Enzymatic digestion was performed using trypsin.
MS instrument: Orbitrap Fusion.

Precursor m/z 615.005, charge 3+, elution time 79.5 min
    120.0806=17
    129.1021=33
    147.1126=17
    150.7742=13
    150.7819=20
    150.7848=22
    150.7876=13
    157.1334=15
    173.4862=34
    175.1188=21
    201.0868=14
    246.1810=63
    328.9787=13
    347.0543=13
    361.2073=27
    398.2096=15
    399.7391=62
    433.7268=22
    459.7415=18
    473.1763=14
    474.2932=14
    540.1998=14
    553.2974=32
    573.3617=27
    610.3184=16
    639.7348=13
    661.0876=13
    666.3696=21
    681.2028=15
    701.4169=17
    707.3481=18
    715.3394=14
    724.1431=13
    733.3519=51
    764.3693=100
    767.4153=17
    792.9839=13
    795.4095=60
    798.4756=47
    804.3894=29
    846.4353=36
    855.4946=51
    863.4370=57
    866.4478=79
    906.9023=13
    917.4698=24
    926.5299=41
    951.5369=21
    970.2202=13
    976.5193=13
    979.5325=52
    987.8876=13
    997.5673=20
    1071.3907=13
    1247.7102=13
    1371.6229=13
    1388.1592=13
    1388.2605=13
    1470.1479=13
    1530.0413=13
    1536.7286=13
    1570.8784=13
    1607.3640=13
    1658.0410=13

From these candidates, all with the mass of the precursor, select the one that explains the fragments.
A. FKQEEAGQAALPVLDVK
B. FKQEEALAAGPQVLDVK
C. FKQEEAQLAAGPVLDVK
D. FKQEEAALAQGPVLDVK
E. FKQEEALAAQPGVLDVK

The answer is B. Matching the b and y ions to the spectrum gives 6 for A, 14 for B, 8 for C, 10 for D and 11 for E.

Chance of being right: 99%
Peaks accounted for:
* 120.0806 = immonium F
* 129.1021 = y1-H2O
* 147.1126 = y1
* 246.1810 = y2
* 361.2073 = y3
* 399.7391 = y7 2+
* 474.2932 = y4
* 553.2974 = int(PQVLD)
* 573.3617 = y5
* 701.4169 = y6
* 715.3394 = b6-H2O
* 733.3519 = b6
* 798.4756 = y7
* 846.4353 = b7
* 855.4946 = y8
* 917.4698 = b8
* 926.5299 = y9
* 997.5673 = y10